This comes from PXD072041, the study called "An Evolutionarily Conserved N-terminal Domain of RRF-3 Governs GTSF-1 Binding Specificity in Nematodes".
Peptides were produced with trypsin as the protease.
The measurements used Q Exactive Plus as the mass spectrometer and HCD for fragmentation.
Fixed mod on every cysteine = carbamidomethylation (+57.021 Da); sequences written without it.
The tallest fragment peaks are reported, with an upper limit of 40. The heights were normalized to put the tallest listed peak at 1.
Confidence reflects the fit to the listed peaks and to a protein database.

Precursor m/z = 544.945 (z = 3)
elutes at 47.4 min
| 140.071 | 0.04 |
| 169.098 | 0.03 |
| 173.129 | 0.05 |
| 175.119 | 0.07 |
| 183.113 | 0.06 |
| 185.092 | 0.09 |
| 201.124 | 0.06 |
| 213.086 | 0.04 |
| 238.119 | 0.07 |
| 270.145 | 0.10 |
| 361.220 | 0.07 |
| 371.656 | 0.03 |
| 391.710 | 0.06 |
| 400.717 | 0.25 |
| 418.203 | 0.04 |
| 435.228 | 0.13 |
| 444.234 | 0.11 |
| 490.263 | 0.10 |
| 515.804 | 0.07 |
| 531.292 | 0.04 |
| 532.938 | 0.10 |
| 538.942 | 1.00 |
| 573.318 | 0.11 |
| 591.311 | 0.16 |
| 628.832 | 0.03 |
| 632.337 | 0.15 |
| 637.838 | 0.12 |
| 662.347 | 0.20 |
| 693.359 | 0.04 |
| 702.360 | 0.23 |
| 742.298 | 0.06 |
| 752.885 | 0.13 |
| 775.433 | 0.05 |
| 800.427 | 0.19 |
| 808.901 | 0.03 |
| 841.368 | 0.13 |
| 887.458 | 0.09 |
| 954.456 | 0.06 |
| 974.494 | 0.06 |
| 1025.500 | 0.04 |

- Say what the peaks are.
  175.12 y1 +R, 361.22 y3 +SV, 490.26 y4 +E, 591.31 y5 +T, 662.35 y6 +A, 775.43 y7 +L, 515.80 y9^2 +RV, 573.32 y10^2 +D, 637.84 y11^2 +E, 702.36 y12^2 +E, 752.89 y13^2 +T, 628.83 y11-H2O^2, 693.36 y12-H2O^2, 213.09 b2-NH3, 742.30 b6-NH3, 371.66 b6-NH3^2, 841.37 b7-NH3, 954.46 b8-NH3, 1025.50 b9-NH3, 538.94 p-H2O^3

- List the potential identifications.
  * QTEEDRVLATESVR, 99%